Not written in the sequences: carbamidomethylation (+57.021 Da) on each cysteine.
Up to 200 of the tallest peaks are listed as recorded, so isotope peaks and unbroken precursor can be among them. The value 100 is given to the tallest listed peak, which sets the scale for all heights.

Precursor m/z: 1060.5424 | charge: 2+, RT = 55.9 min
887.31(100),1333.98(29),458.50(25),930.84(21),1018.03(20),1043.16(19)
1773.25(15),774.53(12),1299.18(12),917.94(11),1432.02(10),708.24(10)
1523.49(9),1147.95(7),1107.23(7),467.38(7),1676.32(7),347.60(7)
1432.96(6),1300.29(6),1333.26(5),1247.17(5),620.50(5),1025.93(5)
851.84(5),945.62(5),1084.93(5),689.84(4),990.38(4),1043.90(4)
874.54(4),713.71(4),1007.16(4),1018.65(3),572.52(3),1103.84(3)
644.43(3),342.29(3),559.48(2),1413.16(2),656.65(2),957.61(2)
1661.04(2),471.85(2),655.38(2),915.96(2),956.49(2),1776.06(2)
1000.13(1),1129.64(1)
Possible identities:
1) FISPNEVSVETIDGGN[Deamidated]TIVK | 90%
Modifications: deamidation on N16
Formula: C93H150N22O34
Bonds covered: 11 of 19
Stretches of unproven order: F1-I2, E6-V7, I12-D13, G14-N16, T17-K20
Fragment assignments: 559.48: b5+ | 689.84: y7+ | 708.24: y14-H2O++ | 874.54: b8+ | 887.31: y17++ | 917.94: y9+ | 930.84: y18++ | 945.62: a9+ | 1018.65: y10+ | 1084.93: b10-H2O+ | 1147.95: y11+ | 1333.98: y13+ | 1432.02: b13+ | 1661.04: b16+ | 1676.32: y16+ | 1773.25: y17+

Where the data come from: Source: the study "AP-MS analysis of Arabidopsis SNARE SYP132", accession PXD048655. Species of origin: Arabidopsis thaliana. Sample details: material: plasma membrane fraction, GFP-trap co-immunoprecipitate. Enzymatic digestion was performed using trypsin. Measured on LTQ Orbitrap Elite (CID). Low-resolution MS/MS; allow 0.5 m/z on fragment masses.